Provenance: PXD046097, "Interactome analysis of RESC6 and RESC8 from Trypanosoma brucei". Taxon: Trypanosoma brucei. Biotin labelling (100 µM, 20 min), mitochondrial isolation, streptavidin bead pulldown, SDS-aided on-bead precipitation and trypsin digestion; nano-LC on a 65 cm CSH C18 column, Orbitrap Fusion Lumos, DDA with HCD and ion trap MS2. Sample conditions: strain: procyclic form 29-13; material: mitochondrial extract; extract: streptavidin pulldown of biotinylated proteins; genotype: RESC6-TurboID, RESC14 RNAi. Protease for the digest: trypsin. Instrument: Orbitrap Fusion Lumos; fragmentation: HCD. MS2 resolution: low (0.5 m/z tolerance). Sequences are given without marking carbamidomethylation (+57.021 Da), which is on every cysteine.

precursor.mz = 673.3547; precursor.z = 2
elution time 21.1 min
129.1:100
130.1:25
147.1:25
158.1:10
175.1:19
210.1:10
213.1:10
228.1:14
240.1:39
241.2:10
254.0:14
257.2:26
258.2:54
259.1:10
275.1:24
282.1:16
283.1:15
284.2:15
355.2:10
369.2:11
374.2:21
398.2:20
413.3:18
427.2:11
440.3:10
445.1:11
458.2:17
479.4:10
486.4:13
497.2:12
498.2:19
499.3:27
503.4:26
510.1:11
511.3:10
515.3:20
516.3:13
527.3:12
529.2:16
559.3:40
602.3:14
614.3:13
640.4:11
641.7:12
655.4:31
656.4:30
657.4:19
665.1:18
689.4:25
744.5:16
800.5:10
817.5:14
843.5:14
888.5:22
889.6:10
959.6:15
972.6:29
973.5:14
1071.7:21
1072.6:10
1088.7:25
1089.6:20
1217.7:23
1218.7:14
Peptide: KEEAAQSVEVQK (0.99)
Modified residues: none | Monoisotopic mass: 1344.6885 Da | Precursor mass error: +4.7 ppm | Matched intensity: 55% | Bond coverage: 11 of 11 | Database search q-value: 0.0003 | Taxon: Trypanosoma brucei | Observed mass: 1344.695 Da | Order not fixed by the main ion series: none
Assignments:
129.1:100 = y1-H2O
130.1:25 = unassigned
147.1:25 = y1
158.1:10 = unassigned
175.1:19 = unassigned
210.1:10 = unassigned
213.1:10 = unassigned
228.1:14 = unassigned
240.1:39 = b2-H2O
241.2:10 = unassigned
254.0:14 = unassigned
257.2:26 = y2-H2O
258.2:54 = b2
259.1:10 = unassigned
275.1:24 = y2
282.1:16 = unassigned
283.1:15 = unassigned
284.2:15 = unassigned
355.2:10 = unassigned
369.2:11 = b3-H2O
374.2:21 = y3
398.2:20 = unassigned
413.3:18 = unassigned
427.2:11 = unassigned
440.3:10 = b4-H2O
445.1:11 = unassigned
458.2:17 = b4
479.4:10 = unassigned
486.4:13 = unassigned
497.2:12 = unassigned
498.2:19 = unassigned
499.3:27 = unassigned
503.4:26 = y4
510.1:11 = unassigned
511.3:10 = unassigned
515.3:20 = unassigned
516.3:13 = unassigned
527.3:12 = unassigned
529.2:16 = b5
559.3:40 = unassigned
602.3:14 = y5
614.3:13 = unassigned
640.4:11 = b6-NH3
641.7:12 = unassigned
655.4:31 = unassigned
656.4:30 = unassigned
657.4:19 = unassigned
665.1:18 = unassigned
689.4:25 = y6
744.5:16 = b7
800.5:10 = y7-NH3
817.5:14 = y7
843.5:14 = b8
888.5:22 = y8
889.6:10 = y8 M+1
959.6:15 = y9
972.6:29 = b9
973.5:14 = b9 M+1
1071.7:21 = b10
1072.6:10 = b10 M+1
1088.7:25 = y10
1089.6:20 = y10 M+1
1217.7:23 = y11
1218.7:14 = y11 M+1